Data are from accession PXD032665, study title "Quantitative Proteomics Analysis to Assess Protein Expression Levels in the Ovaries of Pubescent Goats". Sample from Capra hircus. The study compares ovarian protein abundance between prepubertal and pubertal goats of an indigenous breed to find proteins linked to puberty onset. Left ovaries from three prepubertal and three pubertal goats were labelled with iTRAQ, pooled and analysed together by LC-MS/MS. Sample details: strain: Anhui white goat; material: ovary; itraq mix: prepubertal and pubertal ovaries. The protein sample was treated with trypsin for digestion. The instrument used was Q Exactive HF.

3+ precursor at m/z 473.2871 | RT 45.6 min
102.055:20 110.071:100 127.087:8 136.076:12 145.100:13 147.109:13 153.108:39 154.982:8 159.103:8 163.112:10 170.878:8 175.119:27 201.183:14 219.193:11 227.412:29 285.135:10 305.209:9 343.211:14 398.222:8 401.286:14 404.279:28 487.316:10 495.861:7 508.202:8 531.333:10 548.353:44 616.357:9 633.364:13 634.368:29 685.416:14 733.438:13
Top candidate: [iTRAQ8plex]-VTEVHFLLR
P(correct): 99%
PTMs: an iTRAQ 8-plex tag on the N-terminus
Molecular formula: C59[13C]7H108N17[15N]O16
Explained intensity: 61%
Backbone bonds with an ion: 6 of 8
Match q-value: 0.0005
Stretches of unproven order: T2-E3
Interpreted peaks:
mz,ion
102.055,imm(E)
110.071,imm(H)
175.119,y1
285.135,int(HF)
343.211,y5++
401.286,y3
404.279,b1
487.316,b2-H2O
531.333,y4-NH3
548.353,y4
616.357,b3-H2O
634.368,b3
685.416,y5
733.438,b4